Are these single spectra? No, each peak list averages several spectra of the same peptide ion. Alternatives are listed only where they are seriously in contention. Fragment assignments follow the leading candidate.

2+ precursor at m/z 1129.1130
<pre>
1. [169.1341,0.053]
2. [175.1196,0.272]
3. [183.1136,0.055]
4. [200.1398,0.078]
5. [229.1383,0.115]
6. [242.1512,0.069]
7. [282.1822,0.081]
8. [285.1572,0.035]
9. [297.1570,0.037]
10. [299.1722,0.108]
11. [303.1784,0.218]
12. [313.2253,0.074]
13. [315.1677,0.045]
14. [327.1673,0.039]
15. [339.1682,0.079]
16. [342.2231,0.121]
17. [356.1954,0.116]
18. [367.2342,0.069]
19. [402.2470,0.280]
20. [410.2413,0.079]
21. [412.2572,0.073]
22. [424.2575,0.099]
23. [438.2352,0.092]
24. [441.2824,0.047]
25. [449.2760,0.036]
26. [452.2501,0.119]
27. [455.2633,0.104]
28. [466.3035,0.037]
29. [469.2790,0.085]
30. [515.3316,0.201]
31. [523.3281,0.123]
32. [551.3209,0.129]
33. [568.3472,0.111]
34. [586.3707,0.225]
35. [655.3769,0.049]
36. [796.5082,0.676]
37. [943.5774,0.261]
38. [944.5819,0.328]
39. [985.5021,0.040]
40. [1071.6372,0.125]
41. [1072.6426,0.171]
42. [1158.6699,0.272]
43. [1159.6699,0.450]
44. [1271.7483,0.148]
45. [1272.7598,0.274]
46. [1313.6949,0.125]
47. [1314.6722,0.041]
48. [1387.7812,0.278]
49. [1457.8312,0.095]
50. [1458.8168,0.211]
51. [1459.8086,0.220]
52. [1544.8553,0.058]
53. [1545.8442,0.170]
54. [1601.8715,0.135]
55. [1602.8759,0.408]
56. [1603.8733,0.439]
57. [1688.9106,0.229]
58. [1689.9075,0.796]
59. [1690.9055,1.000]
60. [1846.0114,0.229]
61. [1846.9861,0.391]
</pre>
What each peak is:
mz,ion
175.1196,y1
303.1784,y2
402.2470,y3
515.3316,y4
586.3707,y5
796.5082,y7
943.5774,y8
1072.6426,y9
1159.6699,y10
1272.7598,y11
1387.7812,y12
1458.8168,y13
1545.8442,y14
1602.8759,y15
1689.9075,y16
1846.0114,y18
412.2572,b4
469.2790,b5
568.3472,b6
655.3769,b7
985.5021,b11
1314.6722,b14
452.2501,b5-NH3
551.3209,b6-NH3
200.1398,a2
313.2253,a3
441.2824,a5
242.1512,internal-LAG
282.1822,internal-PIA
299.1722,internal-NLA
315.1677,internal-AGVS
356.1954,internal-NLAG
1459.8086,y13 iso1
1603.8733,y15 iso1
1690.9055,y16 iso1
1846.9861,y18 iso1
Assignment: LNLAGVSGSADLSQ[Deamidated]FPIALVQR - 0.99
Molecular formula: C100H165N27O32; Calculated mass: 2256.2114 Da; Matched intensity: 76%; Bonds covered: 17 of 21; Protein: Vitamin B12 transporter BtuB (btuB, P06129); Order not shown by the fragments: L1-A4, P16-I17

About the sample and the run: The sample was taken from Escherichia coli. These are HCD spectra.